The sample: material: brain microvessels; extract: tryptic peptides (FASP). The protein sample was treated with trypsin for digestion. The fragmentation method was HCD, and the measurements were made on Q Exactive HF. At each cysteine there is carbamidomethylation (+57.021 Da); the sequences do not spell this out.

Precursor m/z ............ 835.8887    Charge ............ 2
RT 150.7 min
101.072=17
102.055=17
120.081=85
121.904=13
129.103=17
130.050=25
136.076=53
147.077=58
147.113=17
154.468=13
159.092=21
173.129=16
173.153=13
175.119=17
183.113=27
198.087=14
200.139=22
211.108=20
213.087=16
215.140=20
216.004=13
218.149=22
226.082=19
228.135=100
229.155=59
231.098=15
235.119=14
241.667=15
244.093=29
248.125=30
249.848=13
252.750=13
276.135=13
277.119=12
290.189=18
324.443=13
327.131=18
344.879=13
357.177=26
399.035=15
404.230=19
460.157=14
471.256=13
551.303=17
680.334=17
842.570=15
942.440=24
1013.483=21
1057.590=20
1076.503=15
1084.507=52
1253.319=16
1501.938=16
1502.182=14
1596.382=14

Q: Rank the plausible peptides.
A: LNETEAAFDEFWAK
Assignment confidence: confident, 99%

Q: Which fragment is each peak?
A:
  102.055 immonium E
  120.081 immonium F
  129.103 y1-H2O
  147.113 y1
  159.092 immonium W
  200.139 a2
  211.108 b2-NH3
  218.149 y2
  228.135 b2
  357.177 b3
  404.230 y3
  551.303 y4
  680.334 y5
  942.440 y7
  1013.483 y8
  1084.507 y9

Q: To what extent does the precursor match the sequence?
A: Error in ppm: +0.3 (calculated m/z 835.8885).

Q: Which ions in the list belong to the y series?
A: y1, y2, y3, y4, y5, y7, y8 and y9.

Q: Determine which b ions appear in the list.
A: b2 and b3.